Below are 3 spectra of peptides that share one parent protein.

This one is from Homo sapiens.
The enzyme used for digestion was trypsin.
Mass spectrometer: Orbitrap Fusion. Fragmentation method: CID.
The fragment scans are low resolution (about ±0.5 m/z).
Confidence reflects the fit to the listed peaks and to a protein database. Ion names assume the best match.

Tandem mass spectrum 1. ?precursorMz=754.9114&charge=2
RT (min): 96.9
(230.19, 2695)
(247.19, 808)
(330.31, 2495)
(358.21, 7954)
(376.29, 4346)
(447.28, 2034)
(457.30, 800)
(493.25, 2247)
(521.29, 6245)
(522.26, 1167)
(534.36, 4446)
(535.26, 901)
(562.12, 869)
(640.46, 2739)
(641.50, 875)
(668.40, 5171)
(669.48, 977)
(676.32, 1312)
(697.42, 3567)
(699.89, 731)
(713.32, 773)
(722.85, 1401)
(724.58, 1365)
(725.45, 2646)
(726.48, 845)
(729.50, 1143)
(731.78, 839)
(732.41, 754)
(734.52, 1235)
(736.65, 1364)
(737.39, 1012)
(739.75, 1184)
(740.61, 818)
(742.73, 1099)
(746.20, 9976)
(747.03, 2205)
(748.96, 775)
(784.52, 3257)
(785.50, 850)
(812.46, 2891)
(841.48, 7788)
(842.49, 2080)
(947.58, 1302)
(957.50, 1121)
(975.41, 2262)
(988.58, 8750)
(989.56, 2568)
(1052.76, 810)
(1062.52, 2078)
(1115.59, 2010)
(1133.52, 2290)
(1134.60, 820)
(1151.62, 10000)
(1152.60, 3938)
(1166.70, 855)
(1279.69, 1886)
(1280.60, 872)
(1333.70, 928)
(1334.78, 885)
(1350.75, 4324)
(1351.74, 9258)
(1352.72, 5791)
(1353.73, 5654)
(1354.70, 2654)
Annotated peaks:
330.31 → a1
358.21 → b1
376.29 → y1
447.28 → y2
493.25 → a2
521.29 → b2
522.26 → b2 13C
534.36 → y3
535.26 → y3 13C
640.46 → a3
668.40 → b3
669.48 → b3 13C
697.42 → y4
725.45 → b4
726.48 → b4 13C
746.20 → precursor-H2O 2+
784.52 → y5
785.50 → y5 13C
812.46 → b5
841.48 → y6
842.49 → y6 13C
957.50 → b6-H2O
975.41 → b6
988.58 → y7
989.56 → y7 13C
1062.52 → b7
1115.59 → b8-H2O
1133.52 → b8
1151.62 → y8
1152.60 → y8 13C
Assignment: (+229.16)-QYFGSYSAK(+229.16)
Conf.: very strong
Competing matches: -

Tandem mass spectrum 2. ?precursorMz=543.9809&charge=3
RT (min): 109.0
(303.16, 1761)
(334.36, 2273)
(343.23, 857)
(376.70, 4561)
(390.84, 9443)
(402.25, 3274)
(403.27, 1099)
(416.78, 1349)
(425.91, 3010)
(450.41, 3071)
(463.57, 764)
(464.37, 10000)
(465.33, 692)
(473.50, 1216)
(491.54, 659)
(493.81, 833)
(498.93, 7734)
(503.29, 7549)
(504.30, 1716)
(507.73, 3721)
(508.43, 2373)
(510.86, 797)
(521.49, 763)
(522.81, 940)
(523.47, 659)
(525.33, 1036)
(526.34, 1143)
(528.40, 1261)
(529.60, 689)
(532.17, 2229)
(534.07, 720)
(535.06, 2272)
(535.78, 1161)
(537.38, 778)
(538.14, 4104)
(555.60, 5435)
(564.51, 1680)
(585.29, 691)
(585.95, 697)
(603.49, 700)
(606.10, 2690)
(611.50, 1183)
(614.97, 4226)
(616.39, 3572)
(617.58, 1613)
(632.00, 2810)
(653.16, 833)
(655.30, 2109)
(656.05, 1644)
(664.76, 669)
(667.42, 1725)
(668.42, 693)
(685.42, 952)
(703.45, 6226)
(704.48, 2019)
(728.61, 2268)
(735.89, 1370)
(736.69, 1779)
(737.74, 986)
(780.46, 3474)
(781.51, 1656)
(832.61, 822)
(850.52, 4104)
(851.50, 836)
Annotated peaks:
303.16 → y2
334.36 → b5 2+
390.84 → b6 2+
402.25 → y3
403.27 → y3 13C
425.91 → y7 2+
464.37 → b7 2+
498.93 → b8-H2O 2+
503.29 → y4
504.30 → y4 13C
507.73 → b8 2+
510.86 → y9 2+
525.33 → a3
538.14 → precursor-H2O 3+
564.51 → b9 2+
614.97 → b10 2+
616.39 → y5
617.58 → y5 13C
667.42 → b5
668.42 → b5 13C
703.45 → y6
704.48 → y6 13C
728.61 → b12 2+
780.46 → b6
781.51 → b6 13C
850.52 → y7
851.50 → y7 13C
Assignment: (+229.16)-HVSGGLFSLTVQR
Conf.: very strong
Competing matches: -

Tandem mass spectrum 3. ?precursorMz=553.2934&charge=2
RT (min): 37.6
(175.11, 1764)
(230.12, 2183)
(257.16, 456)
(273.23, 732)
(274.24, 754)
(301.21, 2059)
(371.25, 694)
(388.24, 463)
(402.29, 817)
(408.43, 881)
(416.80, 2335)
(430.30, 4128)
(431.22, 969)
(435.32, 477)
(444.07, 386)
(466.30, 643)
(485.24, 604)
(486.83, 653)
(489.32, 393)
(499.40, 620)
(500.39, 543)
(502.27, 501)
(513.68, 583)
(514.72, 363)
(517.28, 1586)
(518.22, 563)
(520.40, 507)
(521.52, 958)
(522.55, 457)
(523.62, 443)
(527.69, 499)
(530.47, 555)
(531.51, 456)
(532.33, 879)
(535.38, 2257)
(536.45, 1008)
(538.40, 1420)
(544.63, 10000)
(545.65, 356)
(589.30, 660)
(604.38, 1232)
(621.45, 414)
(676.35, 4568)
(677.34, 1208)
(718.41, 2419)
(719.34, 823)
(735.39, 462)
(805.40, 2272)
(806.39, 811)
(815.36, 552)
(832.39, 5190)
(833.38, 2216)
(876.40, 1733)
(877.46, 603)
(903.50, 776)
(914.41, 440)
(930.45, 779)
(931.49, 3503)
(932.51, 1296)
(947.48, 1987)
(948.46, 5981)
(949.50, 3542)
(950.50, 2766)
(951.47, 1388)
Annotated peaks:
175.11 → y1
257.16 → y2-NH3
273.23 → a1
274.24 → y2
301.21 → b1
371.25 → y3-NH3
388.24 → y3
402.29 → a2
430.30 → b2
431.22 → b2 13C
485.24 → y4-NH3
489.32 → a3
499.40 → b3-H2O
502.27 → y4
517.28 → b3
518.22 → b3 13C
544.63 → precursor-H2O 2+
589.30 → y5
604.38 → b4
676.35 → y6
677.34 → y6 13C
718.41 → b5
719.34 → b5 13C
805.40 → y7
806.39 → y7 13C
815.36 → b6-NH3
832.39 → b6
833.38 → b6 13C
903.50 → a7
914.41 → b7-NH3
931.49 → b7
932.51 → b7 13C
Assignment: (+229.16)-AESSNNVR
Conf.: very strong
Competing matches: -

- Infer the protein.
  Immunoglobulin superfamily member 3 (IGSF3, O75054).

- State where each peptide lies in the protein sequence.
  QYFGSYSAK (128-136), AESSNNVR (622-629), HVSGGLFSLTVQR (759-771).

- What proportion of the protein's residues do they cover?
  30 of 1194 residues; coverage 3%.